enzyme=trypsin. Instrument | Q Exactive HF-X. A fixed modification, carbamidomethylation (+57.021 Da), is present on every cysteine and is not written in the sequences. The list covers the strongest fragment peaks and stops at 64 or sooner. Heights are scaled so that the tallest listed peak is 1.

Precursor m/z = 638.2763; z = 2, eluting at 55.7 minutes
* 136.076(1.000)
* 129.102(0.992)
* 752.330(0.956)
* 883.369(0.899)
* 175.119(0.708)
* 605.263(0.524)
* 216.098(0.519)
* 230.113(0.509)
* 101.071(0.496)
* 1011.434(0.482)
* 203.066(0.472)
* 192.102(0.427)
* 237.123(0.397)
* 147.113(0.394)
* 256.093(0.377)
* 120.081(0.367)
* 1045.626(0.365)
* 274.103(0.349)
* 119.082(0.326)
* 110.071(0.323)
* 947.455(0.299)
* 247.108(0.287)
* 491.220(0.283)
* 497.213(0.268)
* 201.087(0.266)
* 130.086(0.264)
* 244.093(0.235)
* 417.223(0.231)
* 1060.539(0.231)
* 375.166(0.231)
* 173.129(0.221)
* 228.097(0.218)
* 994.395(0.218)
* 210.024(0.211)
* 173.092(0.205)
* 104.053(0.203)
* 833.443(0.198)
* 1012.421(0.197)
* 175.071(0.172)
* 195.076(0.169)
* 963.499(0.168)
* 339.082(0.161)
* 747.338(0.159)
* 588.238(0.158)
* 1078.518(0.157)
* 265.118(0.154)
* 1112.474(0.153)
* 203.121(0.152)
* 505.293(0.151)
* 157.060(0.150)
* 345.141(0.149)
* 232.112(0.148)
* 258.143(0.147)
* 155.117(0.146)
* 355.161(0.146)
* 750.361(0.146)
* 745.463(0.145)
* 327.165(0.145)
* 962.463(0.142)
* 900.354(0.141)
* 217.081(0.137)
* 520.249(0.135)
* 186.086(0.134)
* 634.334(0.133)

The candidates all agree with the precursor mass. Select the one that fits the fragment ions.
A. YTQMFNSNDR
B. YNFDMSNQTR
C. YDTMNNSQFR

A, peptide YTQMFNSNDR.

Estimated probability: 0.99
Annotated peaks: Y immonium at 136.076, y6 at 752.330, y7 at 883.369, y1 at 175.119, y5 at 605.263, Q immonium at 101.071, y8 at 1011.434, a2 at 237.123, F immonium at 120.081, b2-H2O at 247.108, y4 at 491.220, y8-H2O++ at 497.213, b3-H2O at 375.166, y8-NH3 at 994.395, M immonium at 104.053, y5-NH3 at 588.238, b2 at 265.118, y9 at 1112.474